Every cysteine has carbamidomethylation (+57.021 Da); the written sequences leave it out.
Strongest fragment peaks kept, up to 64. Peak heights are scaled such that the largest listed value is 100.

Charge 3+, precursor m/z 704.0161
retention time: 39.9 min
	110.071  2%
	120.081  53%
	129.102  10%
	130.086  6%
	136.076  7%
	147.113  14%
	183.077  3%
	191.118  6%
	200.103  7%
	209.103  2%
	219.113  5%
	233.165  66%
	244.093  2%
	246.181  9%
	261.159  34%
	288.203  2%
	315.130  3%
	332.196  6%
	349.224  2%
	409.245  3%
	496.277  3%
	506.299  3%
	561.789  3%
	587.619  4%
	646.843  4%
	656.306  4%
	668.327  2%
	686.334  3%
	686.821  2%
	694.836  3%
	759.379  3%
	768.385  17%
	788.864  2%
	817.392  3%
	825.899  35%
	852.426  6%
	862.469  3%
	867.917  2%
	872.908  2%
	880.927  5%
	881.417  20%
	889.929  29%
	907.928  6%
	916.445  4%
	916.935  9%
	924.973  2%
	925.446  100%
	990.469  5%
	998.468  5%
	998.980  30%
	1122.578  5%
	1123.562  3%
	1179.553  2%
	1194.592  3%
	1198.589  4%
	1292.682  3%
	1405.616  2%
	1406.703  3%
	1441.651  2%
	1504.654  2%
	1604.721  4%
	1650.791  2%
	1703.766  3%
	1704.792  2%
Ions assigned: 120.081 = imm F, 129.102 = y1-H2O, 130.086 = y1-NH3, 136.076 = imm Y, 147.113 = y1, 191.118 = int. FA-CO, 200.103 = int. AQ, 219.113 = int. FA, 233.165 = a2, 244.093 = int. QD, 246.181 = y2, 261.159 = b2, 315.130 = int. AQD, 332.196 = b3, 409.245 = y3, 496.277 = y4, 561.789 = y9^2, 646.843 = y11^2, 656.306 = y5, 759.379 = y13-H2O^2, 768.385 = y13^2, 817.392 = y14-NH3^2, 825.899 = y14^2, 852.426 = y7, 880.927 = y15-H2O^2, 881.417 = y15-NH3^2, 889.929 = y15^2, 916.445 = y16-H2O^2, 916.935 = y16-NH3^2, 925.446 = y16^2, 990.469 = y17-NH3^2, 998.980 = y17^2, 1122.578 = y9, 1292.682 = y11, 1650.791 = y14
Peptide: IFAQDENGINRPVCSYVK
Confidence: secure, 99%
Modified residues: only the fixed ones | Chemical formula: C92H144N26O29S | Calculated monoisotopic mass: 2109.0313 Da | Precursor mass error: -2.3 ppm | Matched intensity: 87% | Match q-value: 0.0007 | Measured neutral mass: 2109.026 Da | Order taken from the database: E6-N7, G8-I9, N10-R11, P12-V13

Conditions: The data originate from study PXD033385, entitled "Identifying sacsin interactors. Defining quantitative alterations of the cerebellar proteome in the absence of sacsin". Species in the dataset: Homo sapiens and Mus musculus. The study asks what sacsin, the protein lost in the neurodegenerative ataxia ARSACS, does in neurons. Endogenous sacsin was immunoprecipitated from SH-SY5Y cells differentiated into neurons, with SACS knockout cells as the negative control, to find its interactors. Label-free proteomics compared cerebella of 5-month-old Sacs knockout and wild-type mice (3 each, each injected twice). Sample conditions: strain: C57BL/6; material: cerebellum; genotype: Sacs knockout; extract: whole tissue lysate (8 M urea); method: Orbitrap Exploris 480. Digestion: trypsin. Fragmentation was carried out by HCD.